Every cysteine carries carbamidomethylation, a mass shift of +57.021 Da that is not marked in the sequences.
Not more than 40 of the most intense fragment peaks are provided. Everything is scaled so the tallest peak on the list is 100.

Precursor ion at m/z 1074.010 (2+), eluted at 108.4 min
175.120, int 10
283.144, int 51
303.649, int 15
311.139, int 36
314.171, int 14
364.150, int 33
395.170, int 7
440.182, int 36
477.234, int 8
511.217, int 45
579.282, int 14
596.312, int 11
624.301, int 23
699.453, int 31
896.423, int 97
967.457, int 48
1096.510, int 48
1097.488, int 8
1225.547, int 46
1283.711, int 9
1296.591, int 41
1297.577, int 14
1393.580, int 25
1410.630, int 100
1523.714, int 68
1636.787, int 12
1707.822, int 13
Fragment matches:
175.120  y1
283.144  a2
311.139  b2
314.171  int EAL
364.150  int YEA
440.182  b3
477.234  int YEAL
511.217  b4
624.301  b5
896.423  y7
967.457  y8
1096.510  y9
1225.547  y10
1296.591  y11
1393.580  y12-17
1410.630  y12
1523.714  y13
1636.787  y14
1707.822  y15
Proposed sequence: FYEALINAEEAPFNSFER
Estimated confidence: 99%
Modifications: none; Formula: C99H139N23O31; Explained intensity: 87%; Bond coverage: 11 of 17; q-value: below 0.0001; Protein match: Methylenetetrahydrofolate--tRNA-(uracil-5-)-methyltransferase TrmFO (trmFO, P05428); Precursor neutral mass: 2146.005 Da; Order not shown by the fragments: F1-Y2, P12-E17

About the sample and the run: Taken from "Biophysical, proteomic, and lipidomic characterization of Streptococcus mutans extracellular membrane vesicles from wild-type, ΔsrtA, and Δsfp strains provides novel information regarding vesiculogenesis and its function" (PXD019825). This one is from Streptococcus mutans serotype C. Sample conditions: material: cytoplasmic membrane; medium: Terleckyj defined medium; genotype: sfp deletion. Digest: trypsin. Measurements were performed with Q Exactive HF as the instrument.